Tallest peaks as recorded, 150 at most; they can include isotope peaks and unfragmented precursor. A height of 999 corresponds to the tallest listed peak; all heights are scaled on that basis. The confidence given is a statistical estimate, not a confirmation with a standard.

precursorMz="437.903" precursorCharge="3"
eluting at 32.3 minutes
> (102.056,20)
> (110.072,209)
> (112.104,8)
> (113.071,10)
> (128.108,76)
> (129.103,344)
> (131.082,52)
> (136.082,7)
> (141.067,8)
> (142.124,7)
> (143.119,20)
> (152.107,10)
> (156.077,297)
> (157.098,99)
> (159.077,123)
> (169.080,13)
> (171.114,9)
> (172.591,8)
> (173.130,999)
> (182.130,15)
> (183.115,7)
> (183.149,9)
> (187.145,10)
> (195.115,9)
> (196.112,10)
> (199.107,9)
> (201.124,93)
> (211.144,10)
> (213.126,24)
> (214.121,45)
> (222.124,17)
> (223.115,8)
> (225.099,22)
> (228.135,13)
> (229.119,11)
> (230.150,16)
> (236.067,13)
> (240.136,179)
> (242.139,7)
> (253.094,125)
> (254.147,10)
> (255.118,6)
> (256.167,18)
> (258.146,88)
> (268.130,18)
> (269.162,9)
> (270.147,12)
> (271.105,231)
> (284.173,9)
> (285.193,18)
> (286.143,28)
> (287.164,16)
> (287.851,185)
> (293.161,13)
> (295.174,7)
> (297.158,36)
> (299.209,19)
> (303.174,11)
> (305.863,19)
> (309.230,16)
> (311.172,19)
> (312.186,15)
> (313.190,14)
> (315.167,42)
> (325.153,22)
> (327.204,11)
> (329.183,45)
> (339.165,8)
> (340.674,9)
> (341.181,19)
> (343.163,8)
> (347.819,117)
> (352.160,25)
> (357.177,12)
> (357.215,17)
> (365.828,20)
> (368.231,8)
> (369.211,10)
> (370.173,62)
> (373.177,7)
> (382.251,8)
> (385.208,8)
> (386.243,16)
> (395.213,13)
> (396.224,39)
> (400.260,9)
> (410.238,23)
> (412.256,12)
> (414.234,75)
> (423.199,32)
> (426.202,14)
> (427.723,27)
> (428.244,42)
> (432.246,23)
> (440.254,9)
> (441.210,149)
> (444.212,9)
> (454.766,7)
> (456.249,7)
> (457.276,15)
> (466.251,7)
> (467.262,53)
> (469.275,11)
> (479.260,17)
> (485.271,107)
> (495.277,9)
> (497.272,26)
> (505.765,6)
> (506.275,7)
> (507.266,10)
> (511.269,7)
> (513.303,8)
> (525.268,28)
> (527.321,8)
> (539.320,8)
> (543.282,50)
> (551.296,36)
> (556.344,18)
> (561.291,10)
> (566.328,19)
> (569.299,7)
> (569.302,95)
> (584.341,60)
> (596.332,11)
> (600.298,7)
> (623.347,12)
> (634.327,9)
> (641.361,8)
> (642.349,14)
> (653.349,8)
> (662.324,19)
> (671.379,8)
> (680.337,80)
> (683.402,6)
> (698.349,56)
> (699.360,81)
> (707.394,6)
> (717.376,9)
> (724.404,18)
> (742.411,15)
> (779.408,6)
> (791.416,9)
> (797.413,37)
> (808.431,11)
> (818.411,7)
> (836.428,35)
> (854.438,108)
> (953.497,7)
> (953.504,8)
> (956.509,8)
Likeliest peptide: SLTGVGVEKAVDH (99%)
Formula: C56H94N16O20 | Theoretical neutral mass: 1310.6830 Da | Share of listed intensity explained: 68% | Backbone bonds with an ion: 11 of 12 | Source protein: Monocarboxylic acid transporter (mctC, Q8NS49) | Residues: 539-551 | Order not shown by the fragments: S1-L2
Matched peaks:
173.130	a2
129.103	int. GV-CO
156.077	y1
271.105	y2
110.072	imm H
240.136	int. EK-H2O
441.210	y4
253.094	y2-H2O
159.077	int. TG
854.438	y8
157.098	int. GV
569.302	y5
201.124	b2
258.146	int. EK
680.337	y6-H2O
414.234	int. GVEK
370.173	y3
698.349	y6
131.082	int. TG-CO
329.183	int. EKA
214.121	int. GVG
315.167	int. TGVG
797.413	y7
551.296	y5-H2O
836.428	y8-H2O
423.199	y4-H2O
427.723	y8 2+
497.272	b6-H2O
352.160	y3-H2O
102.056	imm E
143.119	int. AV-CO
299.209	int. KAV
341.181	b4-H2O
311.172	int. EKA-H2O
256.167	int. VGV
357.215	int. VEK
230.150	int. EK-CO
313.190	int. GVGV
229.119	int. VE
440.254	b5-H2O
171.114	int. AV
340.674	y6-H2O 2+
385.208	int. VGVE
953.504	y9
141.067	int. TG-H2O
183.115	b2-H2O
779.408	y7-H2O
505.765	y10 2+

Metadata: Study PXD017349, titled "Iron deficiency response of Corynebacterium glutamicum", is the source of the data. Source species: Corynebacterium glutamicum ATCC 13032. Cells disrupted by bead beating; soluble proteins digested in solution with trypsin; ultrafiltered through a 10 kDa filter; nanoLC-MS/MS shotgun (DDA) and SWATH-MS on a TripleTOF 6600. The proteins underwent trypsin digestion. The instrument was TripleTOF 6600.